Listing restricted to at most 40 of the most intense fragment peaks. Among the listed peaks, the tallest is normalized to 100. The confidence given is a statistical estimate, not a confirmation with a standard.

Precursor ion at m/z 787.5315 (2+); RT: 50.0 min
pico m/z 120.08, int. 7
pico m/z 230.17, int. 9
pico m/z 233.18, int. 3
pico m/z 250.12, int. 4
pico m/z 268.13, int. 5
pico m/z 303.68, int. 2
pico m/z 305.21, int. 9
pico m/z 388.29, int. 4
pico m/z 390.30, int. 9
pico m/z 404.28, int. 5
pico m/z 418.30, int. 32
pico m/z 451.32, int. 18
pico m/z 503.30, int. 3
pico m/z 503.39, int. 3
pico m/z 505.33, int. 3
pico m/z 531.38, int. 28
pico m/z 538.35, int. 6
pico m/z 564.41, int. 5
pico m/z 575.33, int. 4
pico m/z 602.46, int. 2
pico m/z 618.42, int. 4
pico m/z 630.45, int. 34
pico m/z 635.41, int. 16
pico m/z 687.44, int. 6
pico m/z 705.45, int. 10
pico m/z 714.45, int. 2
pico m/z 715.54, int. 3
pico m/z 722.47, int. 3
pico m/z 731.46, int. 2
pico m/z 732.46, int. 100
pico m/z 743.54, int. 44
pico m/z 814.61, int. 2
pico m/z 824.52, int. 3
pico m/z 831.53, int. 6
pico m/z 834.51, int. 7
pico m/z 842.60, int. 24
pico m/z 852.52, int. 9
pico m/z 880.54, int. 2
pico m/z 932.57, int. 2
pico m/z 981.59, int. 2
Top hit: [TMTpro]-LIVLVPPSK[TMTpro] [50%] / [TMTpro]-LLVLVPPSK[TMTpro] [50%]
Measured neutral mass: 1573.048 Da
Peaks accounted for for the first candidate:
  732.46 y4
  743.54 b4
  630.45 b3
  418.30 b1
  531.38 b2
  842.60 b5
  451.32 y1
  635.41 y3
  305.21 intact tag
  390.30 a1
  831.53 y5
  538.35 y2
  503.39 a2
  715.54 a4
  814.61 a5
  602.46 a3
  714.45 y4-H2O

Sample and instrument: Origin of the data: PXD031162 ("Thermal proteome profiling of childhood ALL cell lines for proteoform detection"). The analysed material came from Homo sapiens. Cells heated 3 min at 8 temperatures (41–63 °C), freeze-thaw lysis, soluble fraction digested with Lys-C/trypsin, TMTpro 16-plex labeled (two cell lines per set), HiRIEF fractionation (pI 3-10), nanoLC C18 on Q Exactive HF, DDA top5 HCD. Sample details: material: cells; health: childhood B cell precursor acute lymphoblastic leukemia; extract: soluble protein after heat treatment; fraction: 56. The protein sample was treated with trypsin for digestion. Recorded with HCD fragmentation (instrument: Q Exactive HF).